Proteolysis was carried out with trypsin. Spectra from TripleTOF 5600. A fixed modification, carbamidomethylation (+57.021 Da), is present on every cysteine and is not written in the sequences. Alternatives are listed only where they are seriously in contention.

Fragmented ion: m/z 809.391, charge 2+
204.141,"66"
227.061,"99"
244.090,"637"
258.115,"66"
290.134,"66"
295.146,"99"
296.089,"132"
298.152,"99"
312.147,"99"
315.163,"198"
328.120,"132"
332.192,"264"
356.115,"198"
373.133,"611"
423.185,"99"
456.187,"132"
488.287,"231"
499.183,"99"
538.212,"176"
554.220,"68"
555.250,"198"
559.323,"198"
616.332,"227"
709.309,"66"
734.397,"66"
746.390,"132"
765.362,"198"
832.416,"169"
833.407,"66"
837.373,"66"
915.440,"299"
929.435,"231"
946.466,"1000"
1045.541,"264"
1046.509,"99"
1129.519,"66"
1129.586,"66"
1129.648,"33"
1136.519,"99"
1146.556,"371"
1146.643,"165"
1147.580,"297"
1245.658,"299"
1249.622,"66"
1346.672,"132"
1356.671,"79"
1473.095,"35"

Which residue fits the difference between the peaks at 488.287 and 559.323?
The peaks are 71.036 apart, matching alanine (A) with residue mass 71.037.

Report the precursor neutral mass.
1616.767 Da, the result of (m/z minus 1.00728) times 2.

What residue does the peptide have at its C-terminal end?
The residue is lysine (K).

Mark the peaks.
244.090: b(2)
315.163: y(3)-NH3
332.192: y(3)
356.115: b(3)-NH3
373.133: b(3)
488.287: y(5)
555.250: b(5)-H2O
559.323: y(6)
616.332: y(7)
832.416: y(9)
929.435: y(10)-NH3
946.466: y(10)
1045.541: y(11)
1146.556: y(12)
1245.658: y(13)
1356.671: y(14)-H2O

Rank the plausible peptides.
DQEVTVNSEGAGVQGK
Certainty: almost certain, 99%

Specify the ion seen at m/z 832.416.
Identity of m/z 832.416: y(9) - the last 9 residues (SEGAGVQGK), charge 1+.

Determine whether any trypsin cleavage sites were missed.
None present.

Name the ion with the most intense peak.
At m/z 946.466: y(10), corresponding to the last 10 residues (NSEGAGVQGK), charge 1+.